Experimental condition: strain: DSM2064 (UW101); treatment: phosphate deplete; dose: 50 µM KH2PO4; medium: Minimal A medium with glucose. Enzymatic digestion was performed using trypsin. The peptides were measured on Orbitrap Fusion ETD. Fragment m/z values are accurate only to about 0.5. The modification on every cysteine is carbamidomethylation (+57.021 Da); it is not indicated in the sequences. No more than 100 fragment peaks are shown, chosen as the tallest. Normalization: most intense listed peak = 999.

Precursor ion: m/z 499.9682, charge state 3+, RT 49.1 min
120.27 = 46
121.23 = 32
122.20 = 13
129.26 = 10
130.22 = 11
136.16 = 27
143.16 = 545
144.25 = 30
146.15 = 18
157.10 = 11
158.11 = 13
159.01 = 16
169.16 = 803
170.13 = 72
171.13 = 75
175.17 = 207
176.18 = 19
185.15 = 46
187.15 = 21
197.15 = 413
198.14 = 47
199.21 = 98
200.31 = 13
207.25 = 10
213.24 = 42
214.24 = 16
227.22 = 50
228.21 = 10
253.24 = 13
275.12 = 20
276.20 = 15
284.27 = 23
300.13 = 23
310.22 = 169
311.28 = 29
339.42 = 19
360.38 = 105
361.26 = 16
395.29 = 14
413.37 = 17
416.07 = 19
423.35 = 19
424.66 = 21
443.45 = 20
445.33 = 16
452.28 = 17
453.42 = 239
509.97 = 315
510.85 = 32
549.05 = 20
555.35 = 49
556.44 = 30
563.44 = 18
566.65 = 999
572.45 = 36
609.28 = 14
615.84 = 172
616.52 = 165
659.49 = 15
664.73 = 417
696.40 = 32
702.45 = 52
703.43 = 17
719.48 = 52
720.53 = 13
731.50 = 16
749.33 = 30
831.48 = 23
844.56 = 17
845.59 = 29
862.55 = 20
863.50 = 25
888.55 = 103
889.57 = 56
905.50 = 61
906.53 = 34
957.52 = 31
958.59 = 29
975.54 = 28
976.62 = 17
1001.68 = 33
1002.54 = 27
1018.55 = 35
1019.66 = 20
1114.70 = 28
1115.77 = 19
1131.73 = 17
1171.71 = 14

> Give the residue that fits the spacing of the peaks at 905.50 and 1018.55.
For a gap of 113.05, the match is leucine or isoleucine (L/I), with residue mass 113.08.

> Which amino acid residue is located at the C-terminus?
Arginine, R.

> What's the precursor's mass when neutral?
Take the m/z, subtract 1.00728, multiply what remains by 3, and you get 1496.883 Da.

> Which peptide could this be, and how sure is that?
GIPVLLGEFGAIRR, 0.99

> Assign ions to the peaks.
566.65 y10²⁺
143.16 a2
664.73 y12²⁺
509.97 y9²⁺
453.42 y8²⁺
175.17 y1
615.84 y11²⁺
360.38 y6²⁺
888.55 y8-NH3
171.13 b2
905.50 y8
889.57 y8-NH3 iso1
719.48 y6
702.45 y6-NH3
555.35 y5-NH3
120.27 immonium F
572.45 y5
1018.55 y9
906.53 y8 iso1
1114.70 y10-NH3
831.48 y7-NH3
1019.66 y9 iso1
1115.77 y10-NH3 iso1
703.43 y6-NH3 iso1
720.53 y6 iso1

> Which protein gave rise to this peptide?
Putative endoglucanase/xyloglucanase (NU08_1757, A0A444W0R1, Flavobacterium anhuiense), residues 413 to 426.

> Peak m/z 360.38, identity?
Ion: y6²⁺. m/z: 360.38. Corresponds to the last 6 residues (FGAIRR), charge 2+.

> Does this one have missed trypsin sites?
Count: 1. Location: after R13.